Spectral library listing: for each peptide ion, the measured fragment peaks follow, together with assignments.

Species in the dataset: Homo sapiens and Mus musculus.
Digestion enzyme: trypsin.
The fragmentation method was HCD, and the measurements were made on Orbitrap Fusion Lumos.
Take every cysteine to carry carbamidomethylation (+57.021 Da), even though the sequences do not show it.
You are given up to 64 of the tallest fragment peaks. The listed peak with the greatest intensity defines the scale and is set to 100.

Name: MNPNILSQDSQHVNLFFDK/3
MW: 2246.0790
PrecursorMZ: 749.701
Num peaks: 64
147.113 36 y1
178.273 15
178.283 18
184.108 11
198.087 9
200.139 10
201.069 31
201.123 12
212.103 90
216.098 9
227.103 16
228.134 10
229.064 29 b2-NH3
246.091 50 b2
262.140 37 y2
325.187 65 internal PNI
409.209 31 y3
438.272 12 internal PNIL
556.277 21 y4
599.874 11
618.318 12
662.664 10
668.007 14 y17+++
668.339 75
669.361 10 y5
676.281 26
676.780 43
695.007 9
731.350 10
739.862 12
782.872 41 y13++
783.380 75 y13++ M+1
784.417 19
784.762 12
830.915 10
839.415 41 y14++
839.917 100
850.427 10
860.075 15
882.473 23 y7
895.957 15 y15++
896.457 51
908.152 10
944.968 9
952.980 11 y16++
953.480 33
965.425 9
966.436 10
993.489 18 b17++
1001.505 26 y17++
1002.006 89
1019.529 17 y8
1020.534 22
1125.455 16
1176.138 10
1198.739 18
1234.623 14 y10
1254.497 13
1255.501 14
1349.651 14 y11
1350.652 17 y11 M+1
1564.733 14 y13
1565.737 28
1678.821 10
Probability correct: 99%

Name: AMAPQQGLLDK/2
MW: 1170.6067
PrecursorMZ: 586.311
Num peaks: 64
141.102 2
147.113 9 y1
165.076 6
175.090 35 a2
178.274 4
185.165 7
198.124 2 internal PQ-CO
203.085 36 b2
226.119 8 internal PQ
240.098 7
244.166 3
257.124 3 internal QQ
258.145 5
262.140 7 y2
274.122 11 b3
275.172 3
285.134 3
351.130 3
354.178 5 internal PQQ
367.173 5
368.157 8
375.224 5 y3
441.241 7 y8-NH3++
449.754 100 y8++
480.257 8
485.272 32 y9++
498.267 3
508.275 8
524.283 4 internal PQQGL
545.330 11 y5
564.817 8
577.549 3
577.799 3 parent-NH3++
637.367 4 internal PQQGLL
652.582 5
652.833 6
656.361 5 y6-NH3
673.388 16 y6
679.873 6
680.594 4
684.599 8
684.850 14
685.100 8
690.034 3
709.827 3
712.870 10
713.121 16
744.395 5
752.394 7
784.420 7 y7-NH3
801.446 10 y7
808.915 6
823.430 2
844.368 3
857.428 3
865.936 9
866.438 11
880.489 3 y8-H2O
887.446 11
898.498 90 y8
922.477 3
922.979 4
959.395 13
969.535 42 y9
Probability correct: 99%

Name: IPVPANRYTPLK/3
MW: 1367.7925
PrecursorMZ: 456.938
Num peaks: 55
147.113 7 y1
147.995 1
169.134 34 internal PV-CO
178.054 1
178.277 2
183.149 4 a2
197.129 13 internal PV
211.144 6 b2
246.080 1
260.198 1 y2
310.213 1 b3
352.180 2
353.870 3 y9+++
357.250 6 y3
378.694 2
391.702 2
400.707 5
419.244 4 y11+++
442.712 4
443.214 4
443.252 2
477.261 2
481.775 2 y8++
502.249 3
502.751 4
508.289 2
516.247 3
516.748 4
521.296 3 y9-H2O++
521.791 3 y9-NH3++
530.266 1
530.302 100 y9++
541.597 1
579.836 12 y10++
601.923 2
602.124 2
602.320 1
602.524 1
606.303 3
628.362 13 y11++
659.327 1
685.343 2
701.431 1
703.353 8 internal PANRYT
802.422 1
885.494 4
891.505 2 y7
899.475 2
913.489 12
931.500 3
962.541 3 y8
1012.558 2 b9
1042.572 2 y9-NH3
1059.594 31 y9
1109.608 1 b10
Probability correct: 99%

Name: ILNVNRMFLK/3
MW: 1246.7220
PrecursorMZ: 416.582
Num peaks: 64
141.102 5
147.113 58 y1
169.097 4
173.129 7
178.053 4
178.276 9
183.113 10
186.124 33 internal NV-CO
199.181 85 a2
200.139 5 internal LN-CO
201.124 4
211.108 8
214.119 7 internal NV
227.176 17 b2
228.135 30 internal LN
260.197 34 y2
326.698 5
359.193 5
367.692 9
404.729 5 y6++
407.266 8 y3
424.234 12
454.263 20 y7++
459.255 21
484.263 14 internal NVNR
500.959 6
502.772 9 y8-NH3++
511.285 100 y8++
516.769 7
538.306 7 y4
559.315 7 y9-NH3++
567.827 92 y9++
587.309 4
597.347 8
598.277 5
615.304 21
648.329 6
662.346 5
680.355 8
694.407 8 y5
728.388 12
733.418 4
734.377 21
745.346 8
761.411 10
762.372 56
779.424 4
790.438 6
791.427 11 y6-NH3
808.450 62 y6
830.435 5
847.461 49
858.429 10
875.455 93
890.494 5 y7-NH3
893.467 10
907.518 40 y7
917.502 8
960.545 28 a8
988.539 40 b8
1004.535 7 y8-NH3
1006.550 5
1021.560 29 y8
1032.529 16
Probability correct: 99%